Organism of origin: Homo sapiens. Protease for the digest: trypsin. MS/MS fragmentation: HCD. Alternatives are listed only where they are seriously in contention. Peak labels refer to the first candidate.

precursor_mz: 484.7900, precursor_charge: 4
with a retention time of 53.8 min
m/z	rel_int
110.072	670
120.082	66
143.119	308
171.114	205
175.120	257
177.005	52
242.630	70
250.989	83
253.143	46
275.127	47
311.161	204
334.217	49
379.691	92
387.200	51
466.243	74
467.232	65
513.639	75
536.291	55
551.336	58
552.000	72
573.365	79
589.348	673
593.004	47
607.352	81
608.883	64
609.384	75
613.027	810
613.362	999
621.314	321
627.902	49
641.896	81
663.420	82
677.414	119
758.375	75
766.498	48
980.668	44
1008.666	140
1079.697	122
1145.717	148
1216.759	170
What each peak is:
175.120	y1 +R
387.200	y3 +PD
242.630	y4^2 +P
621.314	y5 +H
311.161	y5^2
758.375	y6 +H
379.691	y6^2
536.291	y9^2 +LSL
513.639	y13^3
551.336	y14^3 +L
589.348	y15^3 +N
613.027	y16^3 +A
171.114	b2 +VA
334.217	b6^2
766.498	b7 +V
466.243	y4-H2O
467.232	y4-NH3
143.119	a2
275.127	int. HH
110.072	Imm-H
613.362	y16^3 isotope
Top hit: VANLLRVVLSLHHPPDR - high, 99%
Calculated mass: 1935.1166 Da; Protein match: Nuclear pore complex protein Nup98-Nup96 (NUP98, P52948); Position in protein: 1751-1767; Neutral mass: 1935.131 Da; Stretches of unproven order: L5-R6, L9-L11, P15-D16